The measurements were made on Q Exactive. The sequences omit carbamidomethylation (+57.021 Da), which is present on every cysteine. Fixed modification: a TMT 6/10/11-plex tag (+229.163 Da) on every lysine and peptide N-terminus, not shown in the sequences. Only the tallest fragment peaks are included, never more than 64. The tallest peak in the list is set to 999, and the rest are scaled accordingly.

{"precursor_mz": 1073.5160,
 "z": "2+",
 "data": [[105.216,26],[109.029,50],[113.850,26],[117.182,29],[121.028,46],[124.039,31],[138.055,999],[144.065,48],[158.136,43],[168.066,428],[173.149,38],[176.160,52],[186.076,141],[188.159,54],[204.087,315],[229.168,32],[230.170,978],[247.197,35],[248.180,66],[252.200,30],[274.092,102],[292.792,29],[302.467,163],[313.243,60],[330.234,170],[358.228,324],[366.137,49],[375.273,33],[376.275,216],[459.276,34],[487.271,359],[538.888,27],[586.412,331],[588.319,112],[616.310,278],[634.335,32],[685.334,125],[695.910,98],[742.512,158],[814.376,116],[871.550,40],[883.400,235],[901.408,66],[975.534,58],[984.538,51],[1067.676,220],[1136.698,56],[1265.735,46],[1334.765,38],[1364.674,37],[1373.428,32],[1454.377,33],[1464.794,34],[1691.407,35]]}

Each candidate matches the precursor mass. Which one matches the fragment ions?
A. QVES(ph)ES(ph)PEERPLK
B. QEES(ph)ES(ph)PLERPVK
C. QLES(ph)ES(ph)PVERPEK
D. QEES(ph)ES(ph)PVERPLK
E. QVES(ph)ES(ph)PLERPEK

D. Count of matched b and y ions: 5 for A, 5 for B, 2 for C, 8 for D and 2 for E.

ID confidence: very strong
Labelled peaks:
- tag ion, 230.170
- a1, 330.234
- b1, 358.228
- y1, 376.275
- a2, 459.276
- b2, 487.271
- y3, 586.412
- a3, 588.319
- b3, 616.310
- b4-H3PO4, 685.334
- y4, 742.512
- b5-H3PO4, 814.376
- y5, 871.550
- y7, 1067.676
- y8-H3PO4, 1136.698
- y9-H3PO4, 1265.735